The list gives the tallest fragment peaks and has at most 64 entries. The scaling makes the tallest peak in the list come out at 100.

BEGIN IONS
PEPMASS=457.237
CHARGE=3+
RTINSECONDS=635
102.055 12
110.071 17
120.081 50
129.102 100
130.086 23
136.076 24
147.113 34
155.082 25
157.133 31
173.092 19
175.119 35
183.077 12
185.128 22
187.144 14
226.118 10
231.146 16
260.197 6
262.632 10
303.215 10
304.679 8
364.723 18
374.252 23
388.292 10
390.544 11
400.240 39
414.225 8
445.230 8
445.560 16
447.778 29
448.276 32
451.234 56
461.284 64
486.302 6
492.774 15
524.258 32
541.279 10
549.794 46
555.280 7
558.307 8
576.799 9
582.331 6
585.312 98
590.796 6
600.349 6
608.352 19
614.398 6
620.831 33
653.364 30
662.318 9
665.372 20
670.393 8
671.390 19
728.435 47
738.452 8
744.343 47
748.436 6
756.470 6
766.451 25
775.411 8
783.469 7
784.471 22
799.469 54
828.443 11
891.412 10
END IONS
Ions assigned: 175.119 y1 | 303.215 y2 | 374.252 y3 | 461.284 y4 | 231.146 y4++ | 608.352 y5 | 304.679 y5++ | 665.372 y6 | 828.443 y7 | 492.774 y8++ | 549.794 y9++ | 585.312 y10++ | 390.544 y10+++ | 620.831 y11++ | 414.225 y11+++ | 541.279 y9-NH3++ | 576.799 y10-NH3++ | 183.077 b2-H2O | 524.258 b5-H2O | 262.632 b5-H2O++ | 744.343 b7-H2O | 891.412 b8-H2O | 102.055 a1 | 173.092 a2 | 451.234 precursor-H2O+++ | 120.081 immonium F | 136.076 immonium Y
Proposed peptide: EAANRYGFSAKR (confidence 0.99)
Modified residues: none | Elemental formula: C59H92N20O18 | Calculated monoisotopic mass: 1368.6898 Da | Share of listed intensity explained: 49% | Bond coverage: 11 of 11 | Protein match: DNA topoisomerase (Amuc_0898, B2UQJ6) | Stretches of unproven order: none

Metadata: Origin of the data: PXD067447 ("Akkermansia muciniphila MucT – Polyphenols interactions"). Taxon: Akkermansia muciniphila ATCC BAA-835. Protease used: trypsin. Which instrument and fragmentation? Orbitrap Exploris 480 and HCD.